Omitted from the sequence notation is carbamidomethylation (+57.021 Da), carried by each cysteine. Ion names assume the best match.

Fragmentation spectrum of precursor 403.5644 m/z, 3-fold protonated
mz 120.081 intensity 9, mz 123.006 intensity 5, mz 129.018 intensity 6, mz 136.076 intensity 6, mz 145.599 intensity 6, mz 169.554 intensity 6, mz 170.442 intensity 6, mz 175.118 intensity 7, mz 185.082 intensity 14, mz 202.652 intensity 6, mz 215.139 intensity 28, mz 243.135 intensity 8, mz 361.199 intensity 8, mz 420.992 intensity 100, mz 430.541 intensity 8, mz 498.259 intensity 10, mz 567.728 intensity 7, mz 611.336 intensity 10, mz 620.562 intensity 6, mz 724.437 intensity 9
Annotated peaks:
y1	175.118
a2	215.139
b2	243.135
y2	361.199
y3	498.259
y4	611.336
y5	724.437
Likeliest peptide: LELELLHWR
Reliability: near certain, 99%
PTMs: none
Molecular formula: C57H89N15O14
Theoretical neutral mass: 1207.6713 Da
Precursor error: +0.0 ppm
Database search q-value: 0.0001
Measured neutral mass: 1207.671 Da

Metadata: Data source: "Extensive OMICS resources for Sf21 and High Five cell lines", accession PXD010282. Species listed for the study: Spodoptera frugiperda and Trichoplusia ni. Sample details: strain: High Five; material: cells; extract: tryptic peptides, high pH reversed-phase prefractionated; method: MaxQuant Andromeda peak list, HCD FTMS. Digest: trypsin. These are deconvoluted peaks, so an ion of higher charge, the precursor included, can appear at its 1+ m/z.